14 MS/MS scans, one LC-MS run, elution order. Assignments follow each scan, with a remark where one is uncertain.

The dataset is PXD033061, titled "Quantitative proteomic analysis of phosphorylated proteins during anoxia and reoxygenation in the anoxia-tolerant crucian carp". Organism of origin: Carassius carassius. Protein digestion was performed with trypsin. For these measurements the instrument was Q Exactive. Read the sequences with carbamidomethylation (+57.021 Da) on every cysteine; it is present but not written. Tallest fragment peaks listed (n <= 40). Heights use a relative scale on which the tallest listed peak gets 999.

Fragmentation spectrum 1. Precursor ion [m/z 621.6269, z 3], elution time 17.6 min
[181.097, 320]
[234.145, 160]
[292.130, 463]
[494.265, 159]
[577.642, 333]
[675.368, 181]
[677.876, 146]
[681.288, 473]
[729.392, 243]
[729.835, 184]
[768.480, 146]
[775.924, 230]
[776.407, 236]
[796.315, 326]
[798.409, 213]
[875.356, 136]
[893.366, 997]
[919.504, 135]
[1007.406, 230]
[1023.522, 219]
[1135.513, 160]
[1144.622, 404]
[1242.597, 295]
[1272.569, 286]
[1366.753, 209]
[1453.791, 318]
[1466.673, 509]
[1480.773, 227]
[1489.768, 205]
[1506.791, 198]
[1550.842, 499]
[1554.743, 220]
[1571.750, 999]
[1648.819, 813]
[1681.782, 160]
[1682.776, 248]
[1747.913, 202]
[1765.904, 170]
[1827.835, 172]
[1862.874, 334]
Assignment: YQLSVHKNPN[Deamidated]GCTESK (secure)
Mods: deamidation on N10
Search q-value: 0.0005
Order taken from the database: Y1-Q2, S4-V5, G11-E14, S15-K16
Peak assignments: 234.145 (y2), 292.130 (b2), 681.288 (y6), 729.835 (y13++), 796.315 (y7), 875.356 (y8-H2O), 893.366 (y8), 1007.406 (y9), 1135.513 (y10), 1272.569 (y11), 1571.750 (y14), 1682.776 (y15-NH3), 1862.874 (precursor)

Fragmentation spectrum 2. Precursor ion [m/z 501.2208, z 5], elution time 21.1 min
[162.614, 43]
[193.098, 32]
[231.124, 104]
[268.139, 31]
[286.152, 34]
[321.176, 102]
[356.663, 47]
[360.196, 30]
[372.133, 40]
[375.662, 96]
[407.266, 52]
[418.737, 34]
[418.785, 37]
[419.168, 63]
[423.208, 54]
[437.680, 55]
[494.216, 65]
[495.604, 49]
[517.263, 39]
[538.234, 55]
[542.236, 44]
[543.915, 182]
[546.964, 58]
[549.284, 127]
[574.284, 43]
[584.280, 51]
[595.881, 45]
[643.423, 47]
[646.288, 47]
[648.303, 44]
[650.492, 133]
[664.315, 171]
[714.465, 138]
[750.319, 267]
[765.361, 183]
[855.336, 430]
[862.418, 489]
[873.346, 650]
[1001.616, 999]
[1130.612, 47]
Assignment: ERHN[Deamidated]GYDPCNMKHPTDLDSSK (probable)
Mods: deamidation on N4
Order taken from the database: E1-R2, G5-D7, P8-H13, L17-D18, S19-K21
Peak assignments: 268.139 (b2-H2O), 286.152 (b2), 321.176 (y3), 372.133 (PCN internal), 423.208 (b3), 538.234 (b4), 543.915 (y14+++), 549.284 (y5), 664.315 (y6), 765.361 (y7), 855.336 (b7-H2O), 862.418 (y8), 873.346 (b7)

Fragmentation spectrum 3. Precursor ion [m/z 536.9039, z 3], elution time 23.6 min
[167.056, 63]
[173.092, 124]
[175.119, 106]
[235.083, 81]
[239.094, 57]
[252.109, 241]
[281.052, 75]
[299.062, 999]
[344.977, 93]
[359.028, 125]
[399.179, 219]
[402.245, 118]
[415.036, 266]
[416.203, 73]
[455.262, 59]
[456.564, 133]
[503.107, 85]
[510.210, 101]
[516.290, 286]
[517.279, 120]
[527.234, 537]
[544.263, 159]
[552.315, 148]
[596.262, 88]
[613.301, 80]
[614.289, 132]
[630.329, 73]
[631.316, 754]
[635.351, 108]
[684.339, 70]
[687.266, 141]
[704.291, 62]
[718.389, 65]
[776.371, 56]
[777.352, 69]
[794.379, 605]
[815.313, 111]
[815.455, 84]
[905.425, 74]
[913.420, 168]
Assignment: NHFQCQYN[Deamidated]NNIR (favoured); or NHFQCQYNN[Deamidated]NIR (outside chance)
Localization is not certain.
Peak assignments (first sequence): 175.119 (y1), 235.083 (b2-NH3), 252.109 (b2), 399.179 (b3), 402.245 (y3), 510.210 (b4-NH3), 516.290 (y4), 527.234 (b4), 614.289 (y5-NH3), 631.316 (y5), 687.266 (b5), 777.352 (y6-NH3), 794.379 (y6)

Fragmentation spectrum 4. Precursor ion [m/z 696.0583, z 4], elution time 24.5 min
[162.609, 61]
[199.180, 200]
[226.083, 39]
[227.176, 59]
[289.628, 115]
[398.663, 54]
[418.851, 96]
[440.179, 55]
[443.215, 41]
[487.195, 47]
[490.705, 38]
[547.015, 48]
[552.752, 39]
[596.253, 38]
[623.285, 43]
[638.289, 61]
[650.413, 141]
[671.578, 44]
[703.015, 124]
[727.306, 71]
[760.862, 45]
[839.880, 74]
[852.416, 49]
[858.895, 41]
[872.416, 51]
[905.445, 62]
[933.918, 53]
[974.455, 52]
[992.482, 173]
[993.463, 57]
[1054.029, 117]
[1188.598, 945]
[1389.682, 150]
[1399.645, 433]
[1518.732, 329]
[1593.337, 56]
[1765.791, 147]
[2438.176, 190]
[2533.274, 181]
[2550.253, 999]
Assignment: HAHYSMSTTSCGCLPVSGSYHGEKK (probable)
Mods: only the fixed ones
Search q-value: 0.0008
Order taken from the database: H1-S5, S7-T8, G12-L14, P15-V16, G18-K25
Peak assignments: 289.628 (b5-H2O++), 398.663 (b7-H2O++), 487.195 (YHGE internal), 596.253 (b5), 727.306 (b6), 839.880 (y15++), 905.445 (y8), 933.918 (y17++), 974.455 (y9-H2O), 992.482 (y9), 1188.598 (y11), 1518.732 (y14), 1765.791 (y16)

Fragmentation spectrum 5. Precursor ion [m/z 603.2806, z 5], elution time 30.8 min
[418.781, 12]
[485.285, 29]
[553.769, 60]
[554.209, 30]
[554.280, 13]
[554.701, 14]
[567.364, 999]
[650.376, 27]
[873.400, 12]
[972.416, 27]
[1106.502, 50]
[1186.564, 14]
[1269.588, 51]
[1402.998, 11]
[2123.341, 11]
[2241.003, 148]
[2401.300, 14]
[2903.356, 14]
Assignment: LGQN[Deamidated]GSTISNSHAQAFEYPDDTHEHKK (uncertain)
Peak assignments: 553.769 (y9++), 1106.502 (y9), 1269.588 (y10), 2241.003 (y19)

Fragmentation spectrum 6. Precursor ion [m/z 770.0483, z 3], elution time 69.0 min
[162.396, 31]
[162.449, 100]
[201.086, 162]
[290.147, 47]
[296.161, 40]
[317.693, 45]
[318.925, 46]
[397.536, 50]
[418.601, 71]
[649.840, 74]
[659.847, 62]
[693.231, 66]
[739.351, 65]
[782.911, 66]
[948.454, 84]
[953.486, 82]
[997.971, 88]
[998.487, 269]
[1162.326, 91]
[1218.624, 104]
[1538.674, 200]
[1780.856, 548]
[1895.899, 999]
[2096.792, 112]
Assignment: EAIVN[Deamidated]GCVFVHQTLHQANNR (probable)
Mods: deamidation on N5
Order taken from the database: E1-A2, G6-V10, H11-Q12, T13-L14, H15-R20
Peak assignments: 201.086 (b2), 296.161 (b3-H2O), 739.351 (y6), 948.454 (y16++), 953.486 (y8), 997.971 (y17++), 1218.624 (y10), 1780.856 (y15), 1895.899 (y16)

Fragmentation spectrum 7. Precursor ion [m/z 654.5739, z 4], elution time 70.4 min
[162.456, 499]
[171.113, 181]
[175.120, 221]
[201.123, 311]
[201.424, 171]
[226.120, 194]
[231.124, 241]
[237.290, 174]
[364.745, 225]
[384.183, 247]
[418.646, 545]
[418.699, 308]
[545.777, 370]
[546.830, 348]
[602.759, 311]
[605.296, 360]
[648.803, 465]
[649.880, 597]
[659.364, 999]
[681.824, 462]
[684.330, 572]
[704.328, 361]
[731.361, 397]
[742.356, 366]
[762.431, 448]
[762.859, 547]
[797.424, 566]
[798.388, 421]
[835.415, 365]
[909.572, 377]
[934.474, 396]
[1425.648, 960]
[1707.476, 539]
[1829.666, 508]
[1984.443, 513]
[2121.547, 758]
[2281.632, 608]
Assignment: KHPQSALEQAVESM[Oxidation]GAHLSAYTSR isolated at M+1 (probable)
Mods: oxidation on M14
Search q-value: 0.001
Order taken from the database: K1-L7, E8-Q9, M14-A16, S19-S23
Peak assignments: 175.120 (y1), 545.777 (b10++), 605.296 (y11++), 648.803 (y12++), 684.330 (y6), 704.328 (y13-H2O++), 762.431 (b7), 762.859 (y14++), 797.424 (y7), 798.388 (y15++), 934.474 (y8), 1425.648 (y13)

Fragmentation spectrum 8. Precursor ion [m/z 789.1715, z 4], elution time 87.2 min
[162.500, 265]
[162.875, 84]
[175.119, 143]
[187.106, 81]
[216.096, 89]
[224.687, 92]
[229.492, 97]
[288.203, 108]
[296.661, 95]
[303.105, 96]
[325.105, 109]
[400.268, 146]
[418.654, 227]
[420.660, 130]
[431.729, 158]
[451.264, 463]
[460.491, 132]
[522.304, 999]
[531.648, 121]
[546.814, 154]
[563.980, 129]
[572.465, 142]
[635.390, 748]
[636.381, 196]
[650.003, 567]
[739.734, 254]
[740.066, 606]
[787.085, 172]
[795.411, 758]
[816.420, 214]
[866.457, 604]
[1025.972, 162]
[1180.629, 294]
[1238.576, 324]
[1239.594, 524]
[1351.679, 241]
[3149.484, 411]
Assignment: NSKPIHTTILNPHVHLIGDEAACIAYIR (outside chance); or NSKPVHTTILNPHIHLIGEDAACIAYIR (outside chance); or NSKPIHTTILNPHVHLIGEDAACIAYIR (outside chance)
Different peptides fit this precursor.
Peak assignments (first sequence): 175.119 (y1), 288.203 (y2), 431.729 (b8-NH3++), 451.264 (y3), 522.304 (y4), 563.980 (b15+++), 635.390 (y5), 739.734 (b20+++), 740.066 (b20+++ isotope), 787.085 (b22+++), 795.411 (y6), 866.457 (y7), 1238.576 (y11), 1351.679 (y12)

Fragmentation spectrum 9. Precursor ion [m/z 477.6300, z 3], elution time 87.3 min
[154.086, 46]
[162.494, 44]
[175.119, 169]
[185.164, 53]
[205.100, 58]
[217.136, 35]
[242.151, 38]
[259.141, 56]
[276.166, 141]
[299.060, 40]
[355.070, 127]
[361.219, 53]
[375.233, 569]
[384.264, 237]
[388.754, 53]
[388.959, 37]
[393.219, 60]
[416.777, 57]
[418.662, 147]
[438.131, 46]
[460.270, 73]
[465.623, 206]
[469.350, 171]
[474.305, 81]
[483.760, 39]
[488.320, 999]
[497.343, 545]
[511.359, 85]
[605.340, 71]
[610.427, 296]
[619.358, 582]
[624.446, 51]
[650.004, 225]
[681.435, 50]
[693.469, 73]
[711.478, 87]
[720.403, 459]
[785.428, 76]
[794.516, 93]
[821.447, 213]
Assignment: LK[Methyl]GAILTTMLVTR (probable)
Mods: methylation on K2
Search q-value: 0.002
Order taken from the database: L1-A4
Peak assignments: 175.119 (y1), 242.151 (GAI internal), 259.141 (y2-NH3), 276.166 (y2), 375.233 (y3), 384.264 (b4), 469.350 (a5), 488.320 (y4), 497.343 (b5), 610.427 (b6), 619.358 (y5), 693.469 (b7-H2O), 711.478 (b7), 720.403 (y6), 794.516 (b8-H2O), 821.447 (y7)

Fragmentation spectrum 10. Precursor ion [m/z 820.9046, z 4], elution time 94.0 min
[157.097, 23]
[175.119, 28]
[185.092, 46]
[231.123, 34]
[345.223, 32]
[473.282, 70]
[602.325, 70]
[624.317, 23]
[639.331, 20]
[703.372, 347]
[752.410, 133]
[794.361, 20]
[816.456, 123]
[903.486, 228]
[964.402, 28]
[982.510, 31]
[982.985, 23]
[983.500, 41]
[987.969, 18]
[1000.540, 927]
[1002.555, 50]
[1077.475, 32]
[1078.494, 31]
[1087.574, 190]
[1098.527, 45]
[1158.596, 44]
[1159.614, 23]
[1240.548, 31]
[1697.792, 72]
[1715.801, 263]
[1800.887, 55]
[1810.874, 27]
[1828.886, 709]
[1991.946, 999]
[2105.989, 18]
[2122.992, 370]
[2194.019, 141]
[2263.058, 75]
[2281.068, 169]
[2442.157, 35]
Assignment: unidentified

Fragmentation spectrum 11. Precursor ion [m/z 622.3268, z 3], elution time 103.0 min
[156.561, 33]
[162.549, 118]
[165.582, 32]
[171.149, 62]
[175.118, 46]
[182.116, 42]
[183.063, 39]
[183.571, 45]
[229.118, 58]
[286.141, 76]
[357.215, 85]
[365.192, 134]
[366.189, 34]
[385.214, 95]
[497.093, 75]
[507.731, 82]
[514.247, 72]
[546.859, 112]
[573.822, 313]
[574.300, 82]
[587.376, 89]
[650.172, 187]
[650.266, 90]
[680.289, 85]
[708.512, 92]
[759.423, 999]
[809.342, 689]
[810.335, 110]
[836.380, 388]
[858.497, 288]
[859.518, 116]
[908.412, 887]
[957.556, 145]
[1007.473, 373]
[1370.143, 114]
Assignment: NHIN[Deamidated]AEEVVVGDLVEVK (favoured)
Peak assignments: 229.118 (IN[Deamidated] internal), 286.141 (GDL internal), 357.215 (y3-H2O), 365.192 (b3), 587.376 (y5), 680.289 (b6), 759.423 (y7), 809.342 (b7), 858.497 (y8), 908.412 (b8), 957.556 (y9), 1007.473 (b9)

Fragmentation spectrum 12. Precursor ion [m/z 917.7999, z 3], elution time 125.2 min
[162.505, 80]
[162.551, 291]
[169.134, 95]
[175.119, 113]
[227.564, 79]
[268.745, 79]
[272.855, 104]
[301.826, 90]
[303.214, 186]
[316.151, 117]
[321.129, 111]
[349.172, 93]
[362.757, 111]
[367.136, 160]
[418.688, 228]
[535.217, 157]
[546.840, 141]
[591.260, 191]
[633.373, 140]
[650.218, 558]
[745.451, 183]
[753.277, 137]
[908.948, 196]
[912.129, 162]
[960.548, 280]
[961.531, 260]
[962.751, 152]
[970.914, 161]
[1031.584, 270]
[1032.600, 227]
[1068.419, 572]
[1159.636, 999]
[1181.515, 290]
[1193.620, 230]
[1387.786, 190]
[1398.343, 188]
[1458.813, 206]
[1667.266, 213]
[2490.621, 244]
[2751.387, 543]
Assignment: N[Deamidated]NHQEEISDLLAQVQASQITVEKR (uncertain); or NN[Deamidated]HQEEISDLLAQVQASQITVEKR (uncertain)
Localization is not certain.
Peak assignments (first sequence): 175.119 (y1), 303.214 (y2), 316.151 (ISD internal), 367.136 (b3), 591.260 (b10++), 745.451 (y6), 753.277 (b6), 912.129 (precursor-NH3+++), 960.548 (y8), 1031.584 (y9), 1068.419 (b9), 1159.636 (y10), 1181.515 (b10), 2751.387 (precursor)

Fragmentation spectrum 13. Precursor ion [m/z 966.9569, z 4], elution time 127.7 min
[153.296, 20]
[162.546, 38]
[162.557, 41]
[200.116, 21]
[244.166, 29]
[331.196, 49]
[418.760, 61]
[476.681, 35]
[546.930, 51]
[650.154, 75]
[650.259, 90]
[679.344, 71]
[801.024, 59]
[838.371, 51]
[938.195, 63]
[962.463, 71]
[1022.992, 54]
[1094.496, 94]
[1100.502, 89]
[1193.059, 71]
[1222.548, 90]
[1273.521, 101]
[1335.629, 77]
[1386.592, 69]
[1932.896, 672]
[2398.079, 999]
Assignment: DRWGNTPMDEAIHFGHHDVVTILQDYHNAYSPK isolated at M+1 (probable)
Mods: none
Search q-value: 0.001
Order taken from the database: D1-A11, H13-I22, Y26-H27, A29-Y30, P32-K33
Peak assignments: 244.166 (y2), 331.196 (y3), 679.344 (y6), 962.463 (b25+++), 1094.496 (y9), 1100.502 (b28+++), 1222.548 (y10), 1273.521 (b11), 1335.629 (y11), 1386.592 (b12), 2398.079 (b21-H2O)

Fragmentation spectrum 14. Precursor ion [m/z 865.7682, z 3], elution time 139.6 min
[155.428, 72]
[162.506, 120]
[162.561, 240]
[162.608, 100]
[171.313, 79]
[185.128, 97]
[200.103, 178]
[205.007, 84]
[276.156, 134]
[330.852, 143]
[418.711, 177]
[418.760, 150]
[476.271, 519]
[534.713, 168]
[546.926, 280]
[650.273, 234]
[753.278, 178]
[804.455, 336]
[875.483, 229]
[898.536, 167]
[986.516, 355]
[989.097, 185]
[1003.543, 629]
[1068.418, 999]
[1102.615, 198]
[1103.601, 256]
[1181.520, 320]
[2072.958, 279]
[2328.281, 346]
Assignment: N[Deamidated]NHQEEISDLLAQVQASQITVEK (uncertain); or NN[Deamidated]HQEEISDLLAQVQASQITVEK (outside chance)
Localization is not certain.
Peak assignments (first sequence): 185.128 (LA internal), 200.103 (AQ internal), 276.156 (y2), 476.271 (y4), 534.713 (b9++), 753.278 (b6), 804.455 (y7), 875.483 (y8), 986.516 (y18++), 1003.543 (y9), 1068.418 (b9), 1102.615 (y10), 1181.520 (b10)